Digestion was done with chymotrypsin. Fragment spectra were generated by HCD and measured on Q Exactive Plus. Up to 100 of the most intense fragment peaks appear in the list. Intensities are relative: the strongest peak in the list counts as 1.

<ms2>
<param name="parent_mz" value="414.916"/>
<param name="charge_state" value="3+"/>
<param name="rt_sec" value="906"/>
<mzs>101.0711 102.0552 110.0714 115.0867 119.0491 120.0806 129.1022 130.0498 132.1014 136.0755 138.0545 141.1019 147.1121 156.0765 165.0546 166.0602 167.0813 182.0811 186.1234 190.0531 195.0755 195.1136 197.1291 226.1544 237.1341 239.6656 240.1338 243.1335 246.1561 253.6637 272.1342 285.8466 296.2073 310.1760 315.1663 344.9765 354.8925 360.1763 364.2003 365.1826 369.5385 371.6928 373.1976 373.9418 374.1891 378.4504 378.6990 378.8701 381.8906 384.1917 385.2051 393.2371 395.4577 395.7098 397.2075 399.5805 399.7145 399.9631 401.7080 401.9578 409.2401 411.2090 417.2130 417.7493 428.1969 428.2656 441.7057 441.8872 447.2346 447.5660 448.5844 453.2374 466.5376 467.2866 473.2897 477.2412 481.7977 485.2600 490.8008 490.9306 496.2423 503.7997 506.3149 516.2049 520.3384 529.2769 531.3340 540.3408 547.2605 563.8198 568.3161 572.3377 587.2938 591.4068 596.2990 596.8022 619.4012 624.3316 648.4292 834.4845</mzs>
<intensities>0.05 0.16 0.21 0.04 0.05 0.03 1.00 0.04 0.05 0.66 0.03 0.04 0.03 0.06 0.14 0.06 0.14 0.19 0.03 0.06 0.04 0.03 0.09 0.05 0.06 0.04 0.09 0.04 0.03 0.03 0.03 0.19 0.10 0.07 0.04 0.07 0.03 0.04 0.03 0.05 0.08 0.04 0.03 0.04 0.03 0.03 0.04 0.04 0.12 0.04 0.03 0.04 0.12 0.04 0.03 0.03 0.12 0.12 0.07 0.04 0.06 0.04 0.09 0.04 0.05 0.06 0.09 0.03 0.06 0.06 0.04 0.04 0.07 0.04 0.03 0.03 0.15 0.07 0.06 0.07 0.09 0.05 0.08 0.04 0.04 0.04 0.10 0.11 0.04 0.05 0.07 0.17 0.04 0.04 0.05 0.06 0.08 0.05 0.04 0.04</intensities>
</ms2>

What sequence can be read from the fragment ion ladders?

The precursor m/z of 414.916 at charge 3+ translates to a neutral mass of 1241.726 Da.

The y-ion series, read from the C-terminus, with a start of 19.018 (water plus a proton):
y1 182.0811: +163.0633 = Y
y2 310.1760: +128.0949 = K
y? 496.2423: +186.0663 = possibly W, or A + D, or E + G
y? 624.3316: +128.0893 = K
Remaining mass between the last y ion and MH+: 618.40 = residues not identified by this step

b-ion series, N-terminus onward, starting at 1.007 (a proton):
b2 237.1341: +236.1268 = possibly H + V
b3 393.2371: +156.1030 = R
b4 506.3149: +113.0778 = L/I
b5 619.4012: +113.0863 = L/I

Combined: [236.1268]RLLK[186.0663]KY. These steps give only the mass of each gap. Each L may be isoleucine.

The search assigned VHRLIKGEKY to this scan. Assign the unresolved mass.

236.1268: VH, 236.127 by calculation
186.0663: GE, 186.064 by calculation
Whole peptide: calculated 1241.724 Da, measured 1241.726.

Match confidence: firm
Fragment annotation: {"136.0755": "immonium Y", "110.0714": "immonium H", "182.0811": "y1", "572.3377": "y9^2", "102.0552": "immonium E", "381.8906": "y9^3", "531.3340": "b9^2", "496.2423": "y4", "506.3149": "b4", "619.4012": "b5", "310.1760": "y2", "237.1341": "b2", "409.2401": "precursor-NH3^3", "624.3316": "y5", "563.8198": "y9-NH3^2", "503.7997": "y8^2", "591.4068": "a5", "467.2866": "b8^2", "393.2371": "b3", "315.1663": "KGE internal", "520.3384": "HRLI internal", "253.6637": "b4^2"}